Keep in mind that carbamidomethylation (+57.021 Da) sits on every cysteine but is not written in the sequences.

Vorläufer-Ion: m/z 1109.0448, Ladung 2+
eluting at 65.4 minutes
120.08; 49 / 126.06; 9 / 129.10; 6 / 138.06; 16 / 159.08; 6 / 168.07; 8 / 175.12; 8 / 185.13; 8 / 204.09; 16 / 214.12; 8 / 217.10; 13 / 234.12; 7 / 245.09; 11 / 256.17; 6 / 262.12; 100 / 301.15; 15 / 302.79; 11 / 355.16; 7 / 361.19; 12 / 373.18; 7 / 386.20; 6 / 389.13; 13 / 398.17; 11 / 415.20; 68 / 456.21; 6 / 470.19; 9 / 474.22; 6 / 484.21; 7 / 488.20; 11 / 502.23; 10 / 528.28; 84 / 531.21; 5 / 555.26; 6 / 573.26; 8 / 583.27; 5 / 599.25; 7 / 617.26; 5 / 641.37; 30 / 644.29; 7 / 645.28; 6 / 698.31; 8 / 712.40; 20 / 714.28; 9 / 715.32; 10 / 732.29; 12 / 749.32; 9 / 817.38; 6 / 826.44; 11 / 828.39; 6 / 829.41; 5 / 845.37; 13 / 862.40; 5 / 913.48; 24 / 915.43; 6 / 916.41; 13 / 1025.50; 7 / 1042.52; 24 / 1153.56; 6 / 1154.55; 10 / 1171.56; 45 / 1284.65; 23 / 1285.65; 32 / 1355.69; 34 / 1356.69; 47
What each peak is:
| m/z | ion |
|---|---|
| 301.15 | y3+ |
| 415.20 | y4+ |
| 528.28 | y5+ |
| 641.37 | y6+ |
| 712.40 | y7+ |
| 826.44 | y8+ |
| 913.48 | y9+ |
| 1042.52 | y10+ |
| 1171.56 | y11+ |
| 1284.65 | y12+ |
| 1355.69 | y13+ |
| 262.12 | b2+ |
| 361.19 | b3+ |
| 749.32 | b7+ |
| 862.40 | b8+ |
| 129.10 | y1-H2O+ |
| 398.17 | y4-NH3+ |
| 1025.50 | y10-NH3+ |
| 1153.56 | y11-H2O+ |
| 1154.55 | y11-NH3+ |
| 245.09 | b2-NH3+ |
| 502.23 | b5-NH3+ |
| 617.26 | b6-NH3+ |
| 732.29 | b7-NH3+ |
| 845.37 | b8-NH3+ |
| 915.43 | b9-H2O+ |
| 916.41 | b9-NH3+ |
| 234.12 | a2+ |
| 159.08 | internal GT |
| 185.13 | internal IA |
| 214.12 | internal NV |
| 386.20 | internal SNAI |
| 389.13 | internal GTDD |
| 120.08 | immonium F |
| 1285.65 | y12+ 13C |
| 1356.69 | y13+ 13C |
Putative peptide: FNVGTDDIAIEESNAIIND(-h2o)GK (fairly high)
Modifications: dehydration on D19; Monoisotopic mass: 2216.0597 Da; Precursor error: +6.9 ppm; Intensity explained: 78%; Cleavages seen: 14 of 20; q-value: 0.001; Order taken from the database: F1-N2, G4-D7, D19-K21

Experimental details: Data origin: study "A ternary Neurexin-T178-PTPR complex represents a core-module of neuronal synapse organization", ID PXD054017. Species in the dataset: Mus musculus and Rattus norvegicus. enzyme=trypsin. The experiment used HCD for fragmentation.